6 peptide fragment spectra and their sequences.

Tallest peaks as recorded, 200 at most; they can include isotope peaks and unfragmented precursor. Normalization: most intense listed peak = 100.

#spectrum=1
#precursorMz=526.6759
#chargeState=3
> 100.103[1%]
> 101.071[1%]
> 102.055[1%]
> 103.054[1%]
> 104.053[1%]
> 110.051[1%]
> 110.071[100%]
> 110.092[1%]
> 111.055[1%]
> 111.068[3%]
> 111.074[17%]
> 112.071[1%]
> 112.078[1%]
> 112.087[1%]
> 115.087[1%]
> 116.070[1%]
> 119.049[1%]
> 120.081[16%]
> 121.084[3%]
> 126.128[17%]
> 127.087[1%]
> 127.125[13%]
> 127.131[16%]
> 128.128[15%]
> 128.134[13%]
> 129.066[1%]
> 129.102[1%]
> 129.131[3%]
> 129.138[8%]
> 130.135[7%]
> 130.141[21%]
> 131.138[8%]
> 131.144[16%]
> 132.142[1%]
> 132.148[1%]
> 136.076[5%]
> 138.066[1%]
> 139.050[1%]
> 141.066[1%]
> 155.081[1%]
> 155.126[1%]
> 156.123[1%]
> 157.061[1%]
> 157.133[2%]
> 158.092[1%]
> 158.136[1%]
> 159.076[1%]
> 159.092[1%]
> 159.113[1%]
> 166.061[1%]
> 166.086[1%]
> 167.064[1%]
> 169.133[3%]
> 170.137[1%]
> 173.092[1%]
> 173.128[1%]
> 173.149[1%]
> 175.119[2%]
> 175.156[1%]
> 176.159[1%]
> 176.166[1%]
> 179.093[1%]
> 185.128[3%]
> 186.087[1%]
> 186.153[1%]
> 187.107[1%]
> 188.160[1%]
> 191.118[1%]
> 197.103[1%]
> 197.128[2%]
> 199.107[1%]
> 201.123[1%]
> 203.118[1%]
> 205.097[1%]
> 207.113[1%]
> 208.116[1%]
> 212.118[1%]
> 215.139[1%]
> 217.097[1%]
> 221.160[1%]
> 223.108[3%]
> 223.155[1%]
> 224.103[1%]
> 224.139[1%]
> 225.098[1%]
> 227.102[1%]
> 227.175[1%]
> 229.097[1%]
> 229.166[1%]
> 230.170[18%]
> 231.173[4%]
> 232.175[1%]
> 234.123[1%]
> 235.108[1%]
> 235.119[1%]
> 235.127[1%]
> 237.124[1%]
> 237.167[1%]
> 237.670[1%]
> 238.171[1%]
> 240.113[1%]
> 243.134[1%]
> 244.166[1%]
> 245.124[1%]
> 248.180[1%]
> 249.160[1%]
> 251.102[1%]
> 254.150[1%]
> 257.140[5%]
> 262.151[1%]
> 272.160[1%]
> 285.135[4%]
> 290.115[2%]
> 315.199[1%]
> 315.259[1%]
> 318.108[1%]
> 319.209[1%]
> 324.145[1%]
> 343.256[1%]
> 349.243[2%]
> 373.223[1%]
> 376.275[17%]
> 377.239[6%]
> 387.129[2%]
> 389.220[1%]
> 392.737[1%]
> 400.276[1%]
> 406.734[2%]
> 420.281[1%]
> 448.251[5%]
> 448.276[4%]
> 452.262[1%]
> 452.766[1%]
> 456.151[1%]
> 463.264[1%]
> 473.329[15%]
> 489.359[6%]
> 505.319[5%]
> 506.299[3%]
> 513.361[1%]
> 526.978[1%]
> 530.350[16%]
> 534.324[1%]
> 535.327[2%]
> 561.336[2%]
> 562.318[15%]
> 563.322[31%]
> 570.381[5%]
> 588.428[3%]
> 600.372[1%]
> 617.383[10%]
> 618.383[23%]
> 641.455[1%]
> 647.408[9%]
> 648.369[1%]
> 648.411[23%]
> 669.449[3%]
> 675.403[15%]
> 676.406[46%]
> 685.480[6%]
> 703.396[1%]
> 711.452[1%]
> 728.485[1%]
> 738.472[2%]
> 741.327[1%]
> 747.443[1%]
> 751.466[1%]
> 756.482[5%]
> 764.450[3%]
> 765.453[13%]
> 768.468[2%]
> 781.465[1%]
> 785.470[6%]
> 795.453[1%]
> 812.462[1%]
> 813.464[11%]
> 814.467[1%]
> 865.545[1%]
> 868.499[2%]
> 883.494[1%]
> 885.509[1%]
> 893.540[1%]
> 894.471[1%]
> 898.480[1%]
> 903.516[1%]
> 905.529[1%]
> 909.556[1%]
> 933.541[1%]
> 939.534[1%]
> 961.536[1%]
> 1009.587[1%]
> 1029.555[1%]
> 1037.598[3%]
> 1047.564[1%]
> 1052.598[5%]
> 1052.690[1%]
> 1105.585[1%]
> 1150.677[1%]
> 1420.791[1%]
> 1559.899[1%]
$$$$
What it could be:
- (tmt)-IGLGVSHPVLK(tmt) (confidence 99%)
Formula: C68[13C]8H130N16[15N]2O17
Mass error: -0.7 ppm
Intensity explained: 46%
Bond coverage: 10 of 10
Annotation:
- imm. H, 110.071
- reporter, 126.128
- reporter, 127.125
- reporter, 127.131
- reporter, 128.128
- reporter, 128.134
- reporter, 129.131
- reporter, 129.138
- reporter, 130.135
- reporter, 130.141
- reporter, 131.138
- reporter, 131.144
- reporter iso1, 132.142
- reporter iso1, 132.148
- intact tag, 230.170
- intact tag iso1, 231.173
- intact tag iso2, 232.175
- a1, 315.259
- b1, 343.256
- y1, 376.275
- b2, 400.276
- y2, 489.359
- b3, 513.361
- b4, 570.381
- y3, 588.428
- y10++, 618.383
- a5, 641.455
- b5, 669.449
- y4, 685.480
- a6, 728.485
- b6-H2O, 738.472
- b6, 756.482
- a7, 865.545
- b7, 893.540

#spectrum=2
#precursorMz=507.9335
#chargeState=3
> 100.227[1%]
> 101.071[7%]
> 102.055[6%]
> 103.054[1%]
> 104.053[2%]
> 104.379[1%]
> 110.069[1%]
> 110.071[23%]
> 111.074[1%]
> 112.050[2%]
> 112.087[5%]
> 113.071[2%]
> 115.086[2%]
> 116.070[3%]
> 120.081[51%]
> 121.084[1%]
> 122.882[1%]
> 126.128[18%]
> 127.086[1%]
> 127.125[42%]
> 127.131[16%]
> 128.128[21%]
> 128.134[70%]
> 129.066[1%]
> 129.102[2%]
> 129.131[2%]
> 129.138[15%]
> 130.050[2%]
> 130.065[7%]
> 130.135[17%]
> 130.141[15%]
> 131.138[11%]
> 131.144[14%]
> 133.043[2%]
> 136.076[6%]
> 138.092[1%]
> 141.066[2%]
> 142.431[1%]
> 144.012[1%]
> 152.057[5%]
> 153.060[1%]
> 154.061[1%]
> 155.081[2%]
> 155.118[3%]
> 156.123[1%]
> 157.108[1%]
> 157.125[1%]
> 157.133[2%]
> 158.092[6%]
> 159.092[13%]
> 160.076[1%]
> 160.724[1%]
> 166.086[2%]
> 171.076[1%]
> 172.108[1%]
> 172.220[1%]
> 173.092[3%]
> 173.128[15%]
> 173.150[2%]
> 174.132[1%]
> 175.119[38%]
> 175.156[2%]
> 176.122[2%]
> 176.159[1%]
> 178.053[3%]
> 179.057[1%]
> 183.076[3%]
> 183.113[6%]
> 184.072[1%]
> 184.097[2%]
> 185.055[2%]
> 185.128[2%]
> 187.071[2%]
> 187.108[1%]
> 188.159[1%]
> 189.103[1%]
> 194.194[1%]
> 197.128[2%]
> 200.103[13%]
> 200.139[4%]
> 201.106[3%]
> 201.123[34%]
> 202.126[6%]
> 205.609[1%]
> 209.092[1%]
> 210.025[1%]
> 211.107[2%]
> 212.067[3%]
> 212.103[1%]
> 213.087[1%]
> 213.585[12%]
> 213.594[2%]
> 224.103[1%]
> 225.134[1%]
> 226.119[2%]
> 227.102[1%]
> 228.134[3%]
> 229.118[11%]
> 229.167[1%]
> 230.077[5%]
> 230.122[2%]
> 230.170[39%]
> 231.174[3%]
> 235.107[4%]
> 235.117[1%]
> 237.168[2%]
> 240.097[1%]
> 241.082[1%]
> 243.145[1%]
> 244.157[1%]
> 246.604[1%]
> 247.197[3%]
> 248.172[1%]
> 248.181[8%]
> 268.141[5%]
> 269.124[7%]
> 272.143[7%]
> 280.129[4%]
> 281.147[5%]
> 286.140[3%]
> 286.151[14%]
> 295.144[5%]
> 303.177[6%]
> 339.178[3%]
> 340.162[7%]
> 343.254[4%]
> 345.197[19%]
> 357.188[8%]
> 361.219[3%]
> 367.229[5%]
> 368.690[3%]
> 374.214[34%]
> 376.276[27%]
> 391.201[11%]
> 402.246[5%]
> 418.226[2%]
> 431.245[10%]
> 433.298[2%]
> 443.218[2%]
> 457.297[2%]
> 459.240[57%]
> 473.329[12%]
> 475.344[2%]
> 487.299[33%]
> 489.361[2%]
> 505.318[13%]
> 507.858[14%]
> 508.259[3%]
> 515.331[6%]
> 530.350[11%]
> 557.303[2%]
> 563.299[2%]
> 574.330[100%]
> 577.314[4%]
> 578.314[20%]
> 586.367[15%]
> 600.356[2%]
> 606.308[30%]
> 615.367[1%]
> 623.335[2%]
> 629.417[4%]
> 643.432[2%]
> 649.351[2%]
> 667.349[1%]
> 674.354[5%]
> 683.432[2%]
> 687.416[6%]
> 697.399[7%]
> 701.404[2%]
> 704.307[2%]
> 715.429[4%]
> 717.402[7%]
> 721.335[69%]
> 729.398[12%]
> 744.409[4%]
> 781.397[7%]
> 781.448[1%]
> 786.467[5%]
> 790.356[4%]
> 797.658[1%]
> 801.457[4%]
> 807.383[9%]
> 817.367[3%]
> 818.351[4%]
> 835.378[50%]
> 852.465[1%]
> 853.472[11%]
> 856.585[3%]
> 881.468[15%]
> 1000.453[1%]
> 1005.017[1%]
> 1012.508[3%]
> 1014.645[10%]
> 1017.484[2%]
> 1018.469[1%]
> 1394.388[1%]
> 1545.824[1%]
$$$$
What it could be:
- (tmt)-DNFDNISLAQR (confidence 99%)
Formula: C62[13C]4H105N18[15N]O22
Mass error: +0.0 ppm
Intensity explained: 65%
Bond coverage: 10 of 10
Annotation:
- imm. Q, 101.071
- imm. R-NH3, 112.087
- imm. F, 120.081
- imm. F iso1, 121.084
- reporter, 126.128
- reporter, 127.125
- reporter, 127.131
- reporter, 128.128
- reporter, 128.134
- reporter, 129.131
- reporter, 129.138
- reporter, 130.135
- reporter, 130.141
- reporter, 131.138
- reporter, 131.144
- y1-H2O, 157.108
- int. LA-CO, 157.133
- y1-NH3, 158.092
- int. AQ-CO, 172.108
- int. IS-CO, 173.128
- int. IS-CO iso1, 174.132
- y1, 175.119
- y1 iso1, 176.122
- int. IS-H2O, 183.113
- int. LA, 185.128
- int. AQ, 200.103
- int. NI-CO, 200.139
- int. AQ iso1, 201.106
- int. IS, 201.123
- int. IS iso1, 202.126
- int. NI, 228.134
- int. DN, 230.077
- intact tag, 230.170
- intact tag iso1, 231.174
- y2-NH3, 286.151
- y2, 303.177
- b1, 345.197
- y3-NH3, 357.188
- y3, 374.214
- a2, 431.245
- b2, 459.240
- y4, 487.299
- y5-NH3, 557.303
- y5, 574.330
- a3, 578.314
- b3, 606.308
- y6, 687.416
- b4-NH3, 704.307
- b4, 721.335
- y7, 801.457
- a5, 807.383
- b5-H2O, 817.367
- b5-NH3, 818.351
- b5, 835.378
- b7-H2O, 1017.484
- b7-NH3, 1018.469

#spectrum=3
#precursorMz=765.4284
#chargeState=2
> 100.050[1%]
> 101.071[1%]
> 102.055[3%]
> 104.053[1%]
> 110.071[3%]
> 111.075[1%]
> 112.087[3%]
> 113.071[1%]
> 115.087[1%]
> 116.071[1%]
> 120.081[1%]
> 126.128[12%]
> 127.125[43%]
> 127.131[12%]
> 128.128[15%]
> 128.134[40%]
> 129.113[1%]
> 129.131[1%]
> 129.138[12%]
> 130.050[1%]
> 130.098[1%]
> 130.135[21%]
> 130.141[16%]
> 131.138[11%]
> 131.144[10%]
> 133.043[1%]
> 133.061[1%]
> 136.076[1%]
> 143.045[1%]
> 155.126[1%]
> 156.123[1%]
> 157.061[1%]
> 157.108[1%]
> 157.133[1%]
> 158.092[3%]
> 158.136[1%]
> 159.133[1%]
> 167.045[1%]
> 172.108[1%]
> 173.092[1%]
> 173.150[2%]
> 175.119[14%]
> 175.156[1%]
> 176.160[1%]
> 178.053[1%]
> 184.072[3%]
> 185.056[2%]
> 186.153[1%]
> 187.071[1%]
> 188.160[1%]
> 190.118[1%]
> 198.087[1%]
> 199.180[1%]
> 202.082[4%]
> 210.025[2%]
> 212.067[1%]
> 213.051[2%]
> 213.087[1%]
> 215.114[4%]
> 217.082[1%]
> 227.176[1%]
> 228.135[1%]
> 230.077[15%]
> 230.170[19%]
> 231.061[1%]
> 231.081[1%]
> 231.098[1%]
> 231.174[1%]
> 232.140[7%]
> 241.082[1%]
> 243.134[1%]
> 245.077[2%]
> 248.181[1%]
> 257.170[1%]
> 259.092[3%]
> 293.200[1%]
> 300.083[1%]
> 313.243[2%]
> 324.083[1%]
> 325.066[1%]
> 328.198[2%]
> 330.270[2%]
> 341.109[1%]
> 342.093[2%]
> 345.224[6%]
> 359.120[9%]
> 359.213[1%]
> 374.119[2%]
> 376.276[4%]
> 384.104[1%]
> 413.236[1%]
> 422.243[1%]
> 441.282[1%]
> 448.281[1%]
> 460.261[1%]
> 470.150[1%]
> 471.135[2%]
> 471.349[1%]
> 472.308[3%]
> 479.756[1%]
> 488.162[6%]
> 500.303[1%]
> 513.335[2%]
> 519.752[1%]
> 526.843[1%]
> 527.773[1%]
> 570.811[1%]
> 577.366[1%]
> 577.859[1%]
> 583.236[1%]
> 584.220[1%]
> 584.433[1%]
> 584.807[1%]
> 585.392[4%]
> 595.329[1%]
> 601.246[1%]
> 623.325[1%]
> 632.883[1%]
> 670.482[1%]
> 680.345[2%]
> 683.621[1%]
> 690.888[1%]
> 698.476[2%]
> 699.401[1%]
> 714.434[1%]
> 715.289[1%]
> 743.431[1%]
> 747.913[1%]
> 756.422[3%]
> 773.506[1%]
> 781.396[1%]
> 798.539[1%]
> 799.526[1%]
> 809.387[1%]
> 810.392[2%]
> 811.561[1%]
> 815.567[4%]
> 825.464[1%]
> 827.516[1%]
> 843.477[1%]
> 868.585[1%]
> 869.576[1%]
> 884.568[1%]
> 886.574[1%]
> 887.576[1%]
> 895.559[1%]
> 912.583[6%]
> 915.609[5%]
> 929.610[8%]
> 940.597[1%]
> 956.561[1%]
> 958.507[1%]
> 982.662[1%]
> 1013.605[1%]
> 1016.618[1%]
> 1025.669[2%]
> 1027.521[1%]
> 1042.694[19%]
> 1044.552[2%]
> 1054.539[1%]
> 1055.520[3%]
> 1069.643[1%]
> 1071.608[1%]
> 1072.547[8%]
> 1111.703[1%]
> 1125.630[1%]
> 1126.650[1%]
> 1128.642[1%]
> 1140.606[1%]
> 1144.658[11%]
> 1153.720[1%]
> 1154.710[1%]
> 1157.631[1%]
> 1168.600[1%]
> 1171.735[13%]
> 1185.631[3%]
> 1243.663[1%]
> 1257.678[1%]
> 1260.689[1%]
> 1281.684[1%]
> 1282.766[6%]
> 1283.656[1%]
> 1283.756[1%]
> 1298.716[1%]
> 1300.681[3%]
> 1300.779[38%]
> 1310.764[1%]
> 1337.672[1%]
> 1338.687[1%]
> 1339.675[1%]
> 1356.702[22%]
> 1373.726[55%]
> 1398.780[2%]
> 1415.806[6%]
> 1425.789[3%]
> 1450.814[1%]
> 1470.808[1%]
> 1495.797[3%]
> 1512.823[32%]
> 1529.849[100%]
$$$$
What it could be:
- NDEELNK(tmt)LLGR (confidence 99%)
Formula: C62[13C]4H113N18[15N]O22
Mass error: +0.7 ppm
Intensity explained: 70%
Bond coverage: 10 of 10
Annotation:
- imm. E, 102.055
- imm. R-NH3, 112.087
- reporter, 126.128
- reporter, 127.125
- reporter, 127.131
- reporter, 128.128
- reporter, 128.134
- imm. R, 129.113
- reporter, 129.131
- reporter, 129.138
- reporter, 130.135
- reporter, 130.141
- reporter, 131.138
- reporter, 131.144
- y1-H2O, 157.108
- y1-NH3, 158.092
- y1, 175.119
- a2, 202.082
- b2-H2O, 212.067
- b2-NH3, 213.051
- y2-NH3, 215.114
- b2, 230.077
- intact tag, 230.170
- b2 iso1, 231.081
- y2, 232.140
- y3-NH3, 328.198
- b3-H2O, 341.109
- b3-NH3, 342.093
- y3, 345.224
- b3, 359.120
- int. DEE, 374.119
- y4-NH3, 441.282
- b4-H2O, 470.150
- b4-NH3, 471.135
- b4, 488.162
- y7-NH3++, 513.335
- b7-H2O++, 527.773
- y8-H2O++, 577.366
- y8-NH3++, 577.859
- b5-H2O, 583.236
- b5-NH3, 584.220
- int. K(tmt)LL, 584.433
- b8-NH3++, 584.807
- int. LNK(tmt), 585.392
- b5, 601.246
- int. LNK(tmt)L, 698.476
- y10-H2O++, 699.401
- int. ELNK(tmt), 714.434
- b6, 715.289
- parent-H2O++, 756.422
- y5-NH3, 798.539
- y5, 815.567
- y6-NH3, 912.583
- y6, 929.610
- y7-NH3, 1025.669
- y7, 1042.694
- a7, 1044.552
- b7-H2O, 1054.539
- b7-NH3, 1055.520
- b7, 1072.547
- y8-H2O, 1153.720
- y8-NH3, 1154.710
- a8, 1157.631
- b8-NH3, 1168.600
- y8, 1171.735
- b8, 1185.631
- b9-NH3, 1281.684
- y9-H2O, 1282.766
- b9, 1298.716
- y9, 1300.779
- y10-NH3, 1398.780
- y10, 1415.806
- parent, 1529.849

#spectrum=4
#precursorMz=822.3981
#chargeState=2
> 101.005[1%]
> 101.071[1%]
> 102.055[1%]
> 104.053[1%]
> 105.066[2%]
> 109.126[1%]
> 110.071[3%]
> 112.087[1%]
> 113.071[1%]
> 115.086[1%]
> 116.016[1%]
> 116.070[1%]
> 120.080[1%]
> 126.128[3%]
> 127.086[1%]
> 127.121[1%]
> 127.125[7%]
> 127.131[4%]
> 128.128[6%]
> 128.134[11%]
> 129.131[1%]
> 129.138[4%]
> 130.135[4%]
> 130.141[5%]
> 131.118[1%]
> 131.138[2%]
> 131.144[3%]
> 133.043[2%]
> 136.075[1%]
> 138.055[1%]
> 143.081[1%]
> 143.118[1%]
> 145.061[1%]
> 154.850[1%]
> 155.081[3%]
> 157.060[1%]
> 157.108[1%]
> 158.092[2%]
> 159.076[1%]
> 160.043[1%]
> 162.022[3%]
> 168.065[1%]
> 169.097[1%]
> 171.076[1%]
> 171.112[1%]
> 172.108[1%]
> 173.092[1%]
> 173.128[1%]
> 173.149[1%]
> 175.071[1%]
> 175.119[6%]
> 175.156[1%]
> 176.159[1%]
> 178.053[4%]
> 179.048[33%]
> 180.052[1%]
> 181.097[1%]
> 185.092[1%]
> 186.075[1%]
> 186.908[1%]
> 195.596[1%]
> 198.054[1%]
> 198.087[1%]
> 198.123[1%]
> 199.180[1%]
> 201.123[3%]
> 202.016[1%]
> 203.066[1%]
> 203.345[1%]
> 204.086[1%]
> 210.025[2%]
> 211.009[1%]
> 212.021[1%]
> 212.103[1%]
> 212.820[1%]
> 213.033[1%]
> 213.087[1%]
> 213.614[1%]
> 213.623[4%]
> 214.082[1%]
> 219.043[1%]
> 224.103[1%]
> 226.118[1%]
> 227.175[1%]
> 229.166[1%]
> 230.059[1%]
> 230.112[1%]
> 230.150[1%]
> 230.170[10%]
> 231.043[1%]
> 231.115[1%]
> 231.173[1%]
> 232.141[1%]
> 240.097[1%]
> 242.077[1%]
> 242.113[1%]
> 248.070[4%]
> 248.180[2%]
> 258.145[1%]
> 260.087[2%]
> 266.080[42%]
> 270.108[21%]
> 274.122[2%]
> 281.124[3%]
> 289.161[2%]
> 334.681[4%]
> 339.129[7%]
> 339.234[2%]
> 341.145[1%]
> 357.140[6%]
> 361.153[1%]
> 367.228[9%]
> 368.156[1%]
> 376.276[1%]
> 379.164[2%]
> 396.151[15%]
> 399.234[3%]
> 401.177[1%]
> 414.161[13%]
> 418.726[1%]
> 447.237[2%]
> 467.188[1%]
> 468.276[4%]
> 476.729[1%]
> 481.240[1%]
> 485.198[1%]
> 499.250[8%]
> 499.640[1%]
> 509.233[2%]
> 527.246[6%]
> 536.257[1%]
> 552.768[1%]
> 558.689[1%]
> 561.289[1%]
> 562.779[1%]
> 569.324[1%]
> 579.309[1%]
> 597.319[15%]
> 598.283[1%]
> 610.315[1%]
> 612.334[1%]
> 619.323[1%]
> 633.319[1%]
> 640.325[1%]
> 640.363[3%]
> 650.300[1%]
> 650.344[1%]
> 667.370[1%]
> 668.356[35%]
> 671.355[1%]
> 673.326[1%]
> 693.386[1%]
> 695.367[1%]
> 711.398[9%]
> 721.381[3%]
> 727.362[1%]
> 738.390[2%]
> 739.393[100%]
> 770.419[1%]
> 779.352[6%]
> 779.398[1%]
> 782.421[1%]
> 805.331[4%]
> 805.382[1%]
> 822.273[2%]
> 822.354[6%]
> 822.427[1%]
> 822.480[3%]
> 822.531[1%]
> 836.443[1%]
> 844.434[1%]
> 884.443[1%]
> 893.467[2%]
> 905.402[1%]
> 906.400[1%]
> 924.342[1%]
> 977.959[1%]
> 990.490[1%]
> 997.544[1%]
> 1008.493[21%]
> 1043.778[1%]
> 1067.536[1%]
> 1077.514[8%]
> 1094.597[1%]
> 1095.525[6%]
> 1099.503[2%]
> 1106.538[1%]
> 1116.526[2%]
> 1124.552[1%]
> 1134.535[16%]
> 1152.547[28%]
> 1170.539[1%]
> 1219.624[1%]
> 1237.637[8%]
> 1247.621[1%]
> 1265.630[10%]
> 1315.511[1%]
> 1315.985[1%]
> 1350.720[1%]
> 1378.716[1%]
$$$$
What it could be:
- (tmt)-HTEAAPGDSGLISC(cam) (confidence 99%)
Formula: C65[13C]4H111N18[15N]O25S
Mass error: -0.4 ppm
Intensity explained: 77%
Bond coverage: 13 of 13
Annotation:
- imm. E, 102.055
- imm. H, 110.071
- int. AA-CO, 115.086
- reporter, 126.128
- int. PG-CO, 127.086
- reporter, 127.121
- reporter, 127.125
- reporter, 127.131
- reporter, 128.128
- reporter, 128.134
- reporter, 129.131
- reporter, 129.138
- reporter, 130.135
- reporter, 130.141
- reporter, 131.138
- reporter, 131.144
- imm. C(cam), 133.043
- int. AA, 143.081
- int. GL-CO, 143.118
- int. SG, 145.061
- int. PG, 155.081
- int. AP, 169.097
- int. GL, 171.112
- int. IS-CO, 173.128
- int. DS-CO, 175.071
- y1, 179.048
- y1 iso1, 180.052
- int. LI-CO, 199.180
- int. IS, 201.123
- int. DS, 203.066
- int. APG, 226.118
- int. LI, 227.175
- intact tag, 230.170
- intact tag iso1, 231.173
- int. GDS-H2O, 242.077
- y2-H2O, 248.070
- int. SGL, 258.145
- int. GDS, 260.087
- y2, 266.080
- int. PGD, 270.108
- a1, 339.234
- int. APGD, 341.145
- int. PGDS, 357.140
- y3-H2O, 361.153
- b1, 367.228
- y3, 379.164
- int. PGDSG, 414.161
- b7++, 447.237
- b2, 468.276
- int. PGDSGL, 527.246
- a3, 569.324
- b3-H2O, 579.309
- b3, 597.319
- b11++, 633.319
- a4, 640.363
- b4-H2O, 650.344
- b4, 668.356
- a5, 711.398
- b5-H2O, 721.381
- b5, 739.393
- b6, 836.443
- b7, 893.467
- y9, 905.402
- b8-H2O, 990.490
- b8, 1008.493
- a9, 1067.536
- b9-H2O, 1077.514
- b9, 1095.525
- a10, 1124.552
- b10-H2O, 1134.535
- b10, 1152.547
- a11, 1237.637
- b11-H2O, 1247.621
- b11, 1265.630
- a12, 1350.720
- b12, 1378.716

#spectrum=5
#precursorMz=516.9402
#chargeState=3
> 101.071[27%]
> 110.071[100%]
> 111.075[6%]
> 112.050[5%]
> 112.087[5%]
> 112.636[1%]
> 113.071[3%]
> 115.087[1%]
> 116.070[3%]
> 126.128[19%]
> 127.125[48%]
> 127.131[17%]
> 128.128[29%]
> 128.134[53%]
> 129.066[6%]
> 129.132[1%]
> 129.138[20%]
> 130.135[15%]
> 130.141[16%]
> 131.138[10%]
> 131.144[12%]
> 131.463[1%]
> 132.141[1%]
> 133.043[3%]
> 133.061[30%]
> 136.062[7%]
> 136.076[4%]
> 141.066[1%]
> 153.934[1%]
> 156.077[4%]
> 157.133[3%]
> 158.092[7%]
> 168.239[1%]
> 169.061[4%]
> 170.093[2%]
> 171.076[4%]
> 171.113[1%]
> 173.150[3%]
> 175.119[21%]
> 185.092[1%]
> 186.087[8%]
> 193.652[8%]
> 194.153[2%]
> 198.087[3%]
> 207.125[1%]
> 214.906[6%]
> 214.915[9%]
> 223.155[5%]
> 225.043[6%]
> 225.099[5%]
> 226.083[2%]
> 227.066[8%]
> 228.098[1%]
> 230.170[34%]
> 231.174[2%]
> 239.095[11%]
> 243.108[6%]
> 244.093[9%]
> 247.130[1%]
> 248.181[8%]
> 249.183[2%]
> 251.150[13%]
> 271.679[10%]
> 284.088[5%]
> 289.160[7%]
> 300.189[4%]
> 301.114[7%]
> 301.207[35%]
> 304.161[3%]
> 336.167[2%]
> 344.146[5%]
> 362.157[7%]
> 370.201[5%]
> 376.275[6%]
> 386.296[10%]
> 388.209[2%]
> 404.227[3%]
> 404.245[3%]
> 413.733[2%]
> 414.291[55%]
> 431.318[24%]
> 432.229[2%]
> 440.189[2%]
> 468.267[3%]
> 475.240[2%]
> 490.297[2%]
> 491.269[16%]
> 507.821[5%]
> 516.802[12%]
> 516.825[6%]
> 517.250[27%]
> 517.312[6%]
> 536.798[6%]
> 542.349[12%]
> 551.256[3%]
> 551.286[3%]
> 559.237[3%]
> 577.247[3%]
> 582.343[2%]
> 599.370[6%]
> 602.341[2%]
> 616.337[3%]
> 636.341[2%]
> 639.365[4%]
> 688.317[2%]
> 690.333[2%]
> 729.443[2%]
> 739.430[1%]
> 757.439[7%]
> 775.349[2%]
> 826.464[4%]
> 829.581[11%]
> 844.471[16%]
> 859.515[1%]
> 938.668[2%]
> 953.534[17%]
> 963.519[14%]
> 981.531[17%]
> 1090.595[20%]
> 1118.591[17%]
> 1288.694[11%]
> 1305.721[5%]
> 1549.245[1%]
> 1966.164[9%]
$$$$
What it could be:
- (tmt)-AIQGGTSHHLGQN (confidence 99%)
Formula: C62[13C]4H106N21[15N]O21
Mass error: -1.3 ppm
Intensity explained: 70%
Bond coverage: 11 of 12
Annotation:
- imm. Q, 101.071
- imm. H, 110.071
- imm. H iso1, 111.075
- reporter, 126.128
- reporter, 127.125
- reporter, 127.131
- reporter, 128.128
- reporter, 128.134
- reporter, 129.132
- reporter, 129.138
- reporter, 130.135
- reporter, 130.141
- reporter, 131.138
- reporter, 131.144
- reporter iso1, 132.141
- y1, 133.061
- int. QG-CO, 158.092
- int. LG, 171.113
- int. QG, 186.087
- int. HL-CO, 223.155
- int. SH, 225.099
- intact tag, 230.170
- intact tag iso1, 231.174
- y2-H2O, 243.108
- y2-NH3, 244.093
- int. HL, 251.150
- y3-NH3, 301.114
- b1, 301.207
- int. SHH-H2O, 344.146
- int. SHH, 362.157
- a2, 386.296
- int. HHL, 388.209
- b2, 414.291
- int. SHHL, 475.240
- b8++, 491.269
- b3, 542.349
- y5-NH3, 551.256
- b9-NH3++, 551.286
- b4-NH3, 582.343
- b4, 599.370
- b10++, 616.337
- b11-NH3++, 636.341
- b5-NH3, 639.365
- y6-NH3, 688.317
- a6, 729.443
- b6-H2O, 739.430
- b6, 757.439
- y7-NH3, 775.349
- b7-H2O, 826.464
- b7, 844.471
- a8, 953.534
- b8-H2O, 963.519
- b8, 981.531
- a9, 1090.595
- b9, 1118.591
- b11, 1288.694

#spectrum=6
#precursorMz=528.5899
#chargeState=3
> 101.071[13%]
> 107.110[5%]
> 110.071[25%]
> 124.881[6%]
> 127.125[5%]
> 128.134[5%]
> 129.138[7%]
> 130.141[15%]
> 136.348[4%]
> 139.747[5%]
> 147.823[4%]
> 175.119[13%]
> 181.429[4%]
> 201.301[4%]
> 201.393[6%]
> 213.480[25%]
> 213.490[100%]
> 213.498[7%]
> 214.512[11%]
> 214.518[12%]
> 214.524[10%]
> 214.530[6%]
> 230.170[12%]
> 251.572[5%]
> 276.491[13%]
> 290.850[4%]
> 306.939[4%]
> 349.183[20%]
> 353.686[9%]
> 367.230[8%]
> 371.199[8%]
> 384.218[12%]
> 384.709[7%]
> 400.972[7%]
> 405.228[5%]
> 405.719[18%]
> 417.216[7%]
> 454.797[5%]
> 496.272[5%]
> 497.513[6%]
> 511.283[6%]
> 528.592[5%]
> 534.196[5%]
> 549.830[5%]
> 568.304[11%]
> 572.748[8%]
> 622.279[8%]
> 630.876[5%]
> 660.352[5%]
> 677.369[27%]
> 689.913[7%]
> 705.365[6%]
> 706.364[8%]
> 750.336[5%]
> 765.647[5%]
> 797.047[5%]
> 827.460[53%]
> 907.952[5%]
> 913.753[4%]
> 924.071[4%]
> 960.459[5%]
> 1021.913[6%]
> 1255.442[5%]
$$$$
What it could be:
- (tmt)-HGSGHQQSADSSR at M+1 (confidence 99%)
Formula: C59[13C]4H100N23[15N]O24
Intensity explained: 31%
Bond coverage: 8 of 12
Annotation:
- imm. Q, 101.071
- imm. H, 110.071
- reporter, 127.125
- reporter, 128.134
- reporter, 129.138
- reporter, 130.141
- y1, 175.119
- intact tag, 230.170
- y3, 349.183
- b1, 367.230
- b6++, 417.216
- b3, 511.283
- b4, 568.304
- y6, 622.279
- a5, 677.369
- b5, 705.365
- b5 iso1, 706.364
- y7, 750.336

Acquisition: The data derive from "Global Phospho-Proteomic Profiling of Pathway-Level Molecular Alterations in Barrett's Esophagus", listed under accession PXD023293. Source species: Homo sapiens. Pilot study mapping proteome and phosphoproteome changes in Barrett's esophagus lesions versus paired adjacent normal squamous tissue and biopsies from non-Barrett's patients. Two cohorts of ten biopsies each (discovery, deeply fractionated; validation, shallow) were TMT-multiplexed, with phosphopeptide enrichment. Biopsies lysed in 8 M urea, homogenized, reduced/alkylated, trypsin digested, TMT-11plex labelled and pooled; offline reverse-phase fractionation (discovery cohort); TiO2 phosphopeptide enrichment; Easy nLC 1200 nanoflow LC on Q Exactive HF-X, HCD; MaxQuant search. Digested with trypsin. Mass spectrometer used: Q Exactive HF-X. Charge deconvolution was applied to those fragments whose charge was readable.